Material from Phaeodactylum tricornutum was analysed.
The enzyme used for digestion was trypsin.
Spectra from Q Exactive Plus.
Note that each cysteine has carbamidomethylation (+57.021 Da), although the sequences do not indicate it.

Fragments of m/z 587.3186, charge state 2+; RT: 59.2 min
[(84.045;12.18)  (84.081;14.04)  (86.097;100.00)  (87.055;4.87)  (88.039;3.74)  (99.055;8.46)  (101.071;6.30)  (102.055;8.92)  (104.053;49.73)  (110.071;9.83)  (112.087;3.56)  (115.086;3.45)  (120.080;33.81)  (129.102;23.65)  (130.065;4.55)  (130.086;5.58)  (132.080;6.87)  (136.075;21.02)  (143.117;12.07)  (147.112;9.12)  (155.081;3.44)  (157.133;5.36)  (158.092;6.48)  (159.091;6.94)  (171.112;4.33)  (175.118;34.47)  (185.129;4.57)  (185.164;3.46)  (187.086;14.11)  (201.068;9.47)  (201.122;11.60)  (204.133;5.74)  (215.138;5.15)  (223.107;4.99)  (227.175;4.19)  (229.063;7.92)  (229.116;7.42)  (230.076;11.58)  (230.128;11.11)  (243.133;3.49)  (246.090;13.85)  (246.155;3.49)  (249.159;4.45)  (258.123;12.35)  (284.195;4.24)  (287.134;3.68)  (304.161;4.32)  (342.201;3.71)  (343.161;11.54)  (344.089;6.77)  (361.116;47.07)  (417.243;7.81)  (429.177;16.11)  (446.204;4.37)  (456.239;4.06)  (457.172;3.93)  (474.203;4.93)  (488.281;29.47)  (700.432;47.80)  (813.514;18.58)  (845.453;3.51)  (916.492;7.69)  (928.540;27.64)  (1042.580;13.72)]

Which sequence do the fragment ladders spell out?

The precursor's neutral mass is 1172.623 Da, given m/z 587.3186 and charge 2+.

Start at 19.018 (water plus a proton) and follow the y series from the C-terminus:
y1 175.118: +156.100 = R
y2 304.161: +129.043 = E
y3 417.243: +113.082 = L/I
y4 488.281: +71.038 = A
y6 700.432: +212.151 = possibly L/I + V
y7 813.514: +113.082 = L/I
y8 928.540: +115.026 = D
y9 1042.580: +114.040 = N
Difference between MH+ and the last y ion: 131.05 = M

b ladder from the N-terminus, baseline proton = 1.007:
b2 246.090: +245.083 = possibly M + N
b3 361.116: +115.026 = D
b4 474.203: +113.087 = L/I

The steps fix MNDL{212.151}ALER, where a mass stands for residues that they leave open. Mass does not tell L from I, so L stands for either.

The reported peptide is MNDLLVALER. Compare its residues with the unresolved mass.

LV weighs 212.152, for the gap of 212.151.
The whole peptide comes to 1172.622 Da, against 1172.623 measured.

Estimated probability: 99%
Fragment annotation:
immonium E-H2O 84.045
immonium L/I 86.097
immonium N 87.055
immonium D 88.039
immonium E 102.055
immonium M 104.053
immonium R-NH3 112.087
internal-VA-CO 143.117
internal-AL-CO 157.133
y(1)-NH3 158.092
internal-VA 171.112
y(1) 175.118
internal-AL 185.129
internal-DL-CO 201.122
internal-LE-CO 215.138
internal-LL 227.175
b(2)-NH3 229.063
internal-DL 229.116
internal-ND 230.076
internal-LE 243.133
b(2) 246.090
internal-LVA 284.195
y(2)-NH3 287.134
y(2) 304.161
y(6)-NH3²⁺ 342.201
internal-NDL 343.161
b(3)-NH3 344.089
b(3) 361.116
y(3) 417.243
a(4) 446.204
b(4)-NH3 457.172
b(4) 474.203
y(4) 488.281
y(6) 700.432
y(7) 813.514
y(8) 928.540
y(9) 1042.580